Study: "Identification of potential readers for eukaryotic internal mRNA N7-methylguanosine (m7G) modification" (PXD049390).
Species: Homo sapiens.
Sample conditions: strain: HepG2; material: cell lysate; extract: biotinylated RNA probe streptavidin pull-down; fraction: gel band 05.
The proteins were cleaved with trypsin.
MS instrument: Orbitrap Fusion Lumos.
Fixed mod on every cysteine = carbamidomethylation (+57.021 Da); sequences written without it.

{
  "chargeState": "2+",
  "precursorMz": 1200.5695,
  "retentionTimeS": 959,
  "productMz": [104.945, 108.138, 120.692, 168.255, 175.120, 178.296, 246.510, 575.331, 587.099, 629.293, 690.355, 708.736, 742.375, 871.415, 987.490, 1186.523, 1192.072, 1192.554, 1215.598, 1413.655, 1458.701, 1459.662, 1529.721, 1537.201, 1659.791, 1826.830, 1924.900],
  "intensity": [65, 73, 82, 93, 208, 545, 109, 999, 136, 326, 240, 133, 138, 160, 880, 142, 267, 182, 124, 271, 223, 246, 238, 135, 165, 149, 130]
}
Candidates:
  KGQEADLEAGGEEVPEAN[+0.9840]GSAGKR, 0.90
Mods: deamidation on N18
Molecular formula: C97H158N30O41
Calculated monoisotopic mass: 2399.1201 Da
Error: +1.8 ppm
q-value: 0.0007
From protein: Cell growth-regulating nucleolar protein (LYAR, Q9NX58)
Location: 225-248
Species: Homo sapiens
Precursor neutral mass: 2399.124 Da
Order not shown by the fragments: K1-D6, G10-E12, E13-V14, P15-A17, G19-K23
Labelled peaks: 575.331 y(6), 987.490 y(10), 629.293 b(6), 1413.655 b(14), 1192.072 precursor-NH3²⁺, 690.355 y(7), 1529.721 y(16), 1458.701 y(15), 175.120 y(1), 871.415 b(8), 742.375 b(7), 1215.598 y(12)